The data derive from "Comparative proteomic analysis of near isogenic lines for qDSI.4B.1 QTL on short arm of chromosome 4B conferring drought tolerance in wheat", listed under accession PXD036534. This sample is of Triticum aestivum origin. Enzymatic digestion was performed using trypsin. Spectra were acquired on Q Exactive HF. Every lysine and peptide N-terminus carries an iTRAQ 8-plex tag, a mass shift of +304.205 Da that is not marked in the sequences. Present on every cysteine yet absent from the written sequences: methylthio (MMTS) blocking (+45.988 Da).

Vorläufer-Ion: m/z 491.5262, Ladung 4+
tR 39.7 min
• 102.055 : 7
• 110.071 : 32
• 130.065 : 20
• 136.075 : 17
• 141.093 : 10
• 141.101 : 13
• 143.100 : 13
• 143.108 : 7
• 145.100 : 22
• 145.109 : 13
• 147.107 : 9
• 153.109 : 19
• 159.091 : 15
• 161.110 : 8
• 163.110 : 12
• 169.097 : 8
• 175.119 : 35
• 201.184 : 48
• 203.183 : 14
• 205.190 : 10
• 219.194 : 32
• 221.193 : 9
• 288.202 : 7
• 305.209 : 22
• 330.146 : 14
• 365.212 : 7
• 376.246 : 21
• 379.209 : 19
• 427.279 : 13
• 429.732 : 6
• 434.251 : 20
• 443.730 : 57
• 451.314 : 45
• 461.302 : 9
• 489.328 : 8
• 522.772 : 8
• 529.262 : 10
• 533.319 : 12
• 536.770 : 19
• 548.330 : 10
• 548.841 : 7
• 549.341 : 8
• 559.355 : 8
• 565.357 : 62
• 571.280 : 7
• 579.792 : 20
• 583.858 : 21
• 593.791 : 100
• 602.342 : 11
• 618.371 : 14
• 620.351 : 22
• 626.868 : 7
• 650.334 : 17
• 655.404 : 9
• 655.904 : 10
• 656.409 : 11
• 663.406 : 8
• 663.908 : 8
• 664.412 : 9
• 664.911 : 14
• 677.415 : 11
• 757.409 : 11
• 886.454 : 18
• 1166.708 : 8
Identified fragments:
451.314  y(1) +K
565.357  y(2) +N
434.251  b(1) +E
533.319  b(2) +V
620.351  b(3) +S
757.409  b(4) +H
379.209  b(4) 2+
886.454  b(5) +E
443.730  b(5) 2+
536.770  b(6) 2+ +W
593.791  b(7) 2+ +N
650.334  b(8) 2+ +L
548.330  y(2)-NH3
602.342  b(3)-H2O
102.055  immonium E
110.071  immonium H
159.091  immonium W
305.209  tag ion
Peptide matches:
#1 EVSHEWNLVNK | very strong, 99%
Modified residues: only the fixed ones; Calculated mass: 1962.0784 Da; Mass error: -1.4 ppm; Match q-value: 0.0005; Neutral mass: 1962.076 Da; Order not shown by the fragments: none